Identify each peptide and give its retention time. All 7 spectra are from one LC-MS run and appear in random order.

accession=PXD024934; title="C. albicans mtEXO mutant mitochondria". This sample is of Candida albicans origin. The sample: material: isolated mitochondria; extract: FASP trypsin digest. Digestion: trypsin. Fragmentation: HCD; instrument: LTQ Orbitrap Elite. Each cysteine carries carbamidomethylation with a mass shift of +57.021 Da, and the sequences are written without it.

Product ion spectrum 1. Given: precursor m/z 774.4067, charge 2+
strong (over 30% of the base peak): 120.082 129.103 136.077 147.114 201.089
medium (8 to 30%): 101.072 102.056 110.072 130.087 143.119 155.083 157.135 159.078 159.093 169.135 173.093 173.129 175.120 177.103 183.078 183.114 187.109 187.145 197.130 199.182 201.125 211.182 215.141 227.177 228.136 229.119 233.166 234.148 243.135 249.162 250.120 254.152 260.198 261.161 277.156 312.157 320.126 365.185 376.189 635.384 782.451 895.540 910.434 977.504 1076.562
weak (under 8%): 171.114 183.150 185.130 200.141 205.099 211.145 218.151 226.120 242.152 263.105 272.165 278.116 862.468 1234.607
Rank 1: EALSAVDGVVEIMSK
Reliability: secure, 99%
Peak assignments:
- a1, 102.056
- y1-H2O, 129.103
- y1-NH3, 130.087
- y1, 147.114
- a2, 173.093
- b2-H2O, 183.078
- b2, 201.089
- y2, 234.148
- y3, 365.185
- y8, 862.468
- y9, 977.504
- y10, 1076.562
RT (min): 138.8

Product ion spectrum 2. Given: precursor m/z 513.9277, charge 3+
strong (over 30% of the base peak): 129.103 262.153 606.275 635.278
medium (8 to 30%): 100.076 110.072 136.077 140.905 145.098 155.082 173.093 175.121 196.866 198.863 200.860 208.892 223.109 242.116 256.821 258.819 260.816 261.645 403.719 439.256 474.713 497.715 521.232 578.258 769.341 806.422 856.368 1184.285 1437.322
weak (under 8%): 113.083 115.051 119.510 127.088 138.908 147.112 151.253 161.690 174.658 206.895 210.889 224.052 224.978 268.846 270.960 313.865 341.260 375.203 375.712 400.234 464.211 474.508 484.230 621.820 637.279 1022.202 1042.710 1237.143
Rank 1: KQHQLGGGVGGGSDSR
Reliability: secure, 99%
Peak assignments:
- imm H, 110.072
- y1, 175.121
- b4^2+, 261.645
- y2, 262.153
- b7^2+, 375.203
- b8^2+, 403.719
- y4, 464.211
- y5, 521.232
- y6, 578.258
- y7, 635.278
- b8, 806.422
RT (min): 19.8

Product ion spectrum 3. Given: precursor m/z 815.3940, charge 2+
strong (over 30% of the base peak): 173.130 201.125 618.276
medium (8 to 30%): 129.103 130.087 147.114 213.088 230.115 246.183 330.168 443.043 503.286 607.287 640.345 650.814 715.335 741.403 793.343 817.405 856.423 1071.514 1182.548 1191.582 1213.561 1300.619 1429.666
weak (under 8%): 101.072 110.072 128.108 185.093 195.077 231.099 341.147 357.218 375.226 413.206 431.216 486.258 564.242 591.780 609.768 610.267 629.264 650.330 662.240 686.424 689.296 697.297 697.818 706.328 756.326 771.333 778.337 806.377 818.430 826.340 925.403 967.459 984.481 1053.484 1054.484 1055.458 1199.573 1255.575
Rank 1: SIETQSQDTHQEVK
Reliability: secure, 99%
Peak assignments:
- imm Q, 101.072
- imm H, 110.072
- y1-H2O, 129.103
- y1-NH3, 130.087
- y1, 147.114
- a2, 173.130
- b2, 201.125
- int(ET-H2O), 213.088
- int(TQ), 230.115
- int(ET), 231.099
- y2, 246.183
- b3, 330.168
- y3-H2O, 357.218
- y3, 375.226
- b4-H2O, 413.206
- b4, 431.216
- y4-NH3, 486.258
- y4, 503.286
- y10-NH3^2+, 591.780
- y5, 640.345
- y11^2+, 650.814
- y12-H2O^2+, 706.328
- y12^2+, 715.335
- y7, 856.423
- y8-NH3, 967.459
- y8, 984.481
- y9-NH3, 1054.484
- y9, 1071.514
- y10-NH3, 1182.548
- y10, 1199.573
- y11, 1300.619
- y12, 1429.666
RT (min): 23.7

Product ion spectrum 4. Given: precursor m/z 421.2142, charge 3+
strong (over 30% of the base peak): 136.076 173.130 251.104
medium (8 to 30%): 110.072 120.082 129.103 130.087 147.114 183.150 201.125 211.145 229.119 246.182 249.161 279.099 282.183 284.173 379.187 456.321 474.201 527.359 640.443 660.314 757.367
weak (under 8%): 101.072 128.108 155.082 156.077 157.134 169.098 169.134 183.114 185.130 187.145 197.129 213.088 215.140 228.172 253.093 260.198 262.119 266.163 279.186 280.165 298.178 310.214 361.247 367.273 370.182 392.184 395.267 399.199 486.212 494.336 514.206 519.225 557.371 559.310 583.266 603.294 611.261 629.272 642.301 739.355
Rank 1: IDYLPGGFDHK
Reliability: secure, 99%
Peak assignments:
- imm H, 110.072
- imm F, 120.082
- y1-H2O, 129.103
- y1-NH3, 130.087
- imm Y, 136.076
- y1, 147.114
- a2, 201.125
- b2, 229.119
- int(GGF), 262.119
- y2-H2O, 266.163
- y2, 284.173
- y7-H2O^2+, 370.182
- y7^2+, 379.187
- b3, 392.184
- y3, 399.199
- int(PGGFD), 474.201
- y5, 603.294
- int(PGGFDH), 611.261
- y6-H2O, 642.301
- y6, 660.314
- y7-H2O, 739.355
- y7, 757.367
RT (min): 71.0

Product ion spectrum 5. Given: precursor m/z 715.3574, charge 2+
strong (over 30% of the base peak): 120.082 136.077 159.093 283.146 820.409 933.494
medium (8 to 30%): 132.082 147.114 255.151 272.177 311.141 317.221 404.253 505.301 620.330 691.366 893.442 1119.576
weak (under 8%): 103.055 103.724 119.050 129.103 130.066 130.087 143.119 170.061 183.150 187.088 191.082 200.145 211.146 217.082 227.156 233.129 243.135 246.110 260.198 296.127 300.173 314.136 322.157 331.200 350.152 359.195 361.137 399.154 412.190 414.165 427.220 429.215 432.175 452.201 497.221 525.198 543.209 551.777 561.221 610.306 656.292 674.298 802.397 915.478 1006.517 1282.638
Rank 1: FYWLEADTSGIK
Reliability: secure, 99%
Peak assignments:
- imm F, 120.082
- y1-H2O, 129.103
- y1-NH3, 130.087
- imm Y, 136.077
- y1, 147.114
- imm W, 159.093
- int(DT), 217.082
- int(LE), 243.135
- int(TSG), 246.110
- y2, 260.198
- int(WL-CO), 272.177
- a2, 283.146
- int(WL), 300.173
- b2, 311.141
- y3, 317.221
- int(YW-CO), 322.157
- int(YW), 350.152
- int(TSGI), 359.195
- int(DTSG), 361.137
- y4, 404.253
- int(WLE), 429.215
- b3, 497.221
- y5, 505.301
- y10-NH3^2+, 551.777
- b4, 610.306
- y6, 620.330
- y7, 691.366
- y8-H2O, 802.397
- y8, 820.409
- y9-H2O, 915.478
- y9, 933.494
- y10, 1119.576
- y11, 1282.638
RT (min): 113.7

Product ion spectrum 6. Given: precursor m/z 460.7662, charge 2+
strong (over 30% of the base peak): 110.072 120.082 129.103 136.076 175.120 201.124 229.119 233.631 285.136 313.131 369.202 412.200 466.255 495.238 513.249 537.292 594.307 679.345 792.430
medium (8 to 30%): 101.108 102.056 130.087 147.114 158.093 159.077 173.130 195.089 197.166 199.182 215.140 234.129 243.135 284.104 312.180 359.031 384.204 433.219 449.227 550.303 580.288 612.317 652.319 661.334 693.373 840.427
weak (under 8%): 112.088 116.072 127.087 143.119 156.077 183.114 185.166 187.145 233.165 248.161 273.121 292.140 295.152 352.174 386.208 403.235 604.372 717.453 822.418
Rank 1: KLEFLDR
Reliability: secure, 99%
Peak assignments:
- a1, 101.108
- imm E, 102.056
- imm R-NH3, 112.088
- imm F, 120.082
- y1-NH3, 158.093
- y1, 175.120
- y2-NH3, 273.121
- y3-NH3, 386.208
- y3, 403.235
- y4, 550.303
- y5-H2O, 661.334
- y5, 679.345
- y6, 792.430
RT (min): 54.2

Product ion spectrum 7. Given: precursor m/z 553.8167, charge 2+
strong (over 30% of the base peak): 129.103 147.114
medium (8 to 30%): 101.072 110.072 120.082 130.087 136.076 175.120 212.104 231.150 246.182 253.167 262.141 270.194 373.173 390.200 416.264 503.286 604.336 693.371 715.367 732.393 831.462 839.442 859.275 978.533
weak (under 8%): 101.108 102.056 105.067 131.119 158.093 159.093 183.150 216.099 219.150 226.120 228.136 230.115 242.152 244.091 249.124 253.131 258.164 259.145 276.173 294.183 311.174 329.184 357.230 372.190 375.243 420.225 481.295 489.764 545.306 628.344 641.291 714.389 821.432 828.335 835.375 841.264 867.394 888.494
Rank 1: KFVQTLQDK
Reliability: secure, 99%
Peak assignments:
- imm Q, 101.072
- a1, 101.108
- imm F, 120.082
- y1-H2O, 129.103
- y1-NH3, 130.087
- y1, 147.114
- b2-H2O, 258.164
- b2-NH3, 259.145
- y2, 262.141
- b2, 276.173
- int(VQT-H2O), 311.174
- int(VQT), 329.184
- b3-H2O, 357.230
- y3-H2O, 372.190
- y3-NH3, 373.173
- b3, 375.243
- y3, 390.200
- y8^2+, 489.764
- y4, 503.286
- p-NH3^2+, 545.306
- y5, 604.336
- y6-H2O, 714.389
- y6-NH3, 715.367
- y6, 732.393
- y7, 831.462
- y8, 978.533
Probably co-isolated: LRPNPDQIR (2+), giving y1 175.120, b2 270.194, y3 416.264, b4 481.295, y5 628.344, b6 693.371, b7 821.432, y7 839.442
RT (min): 29.9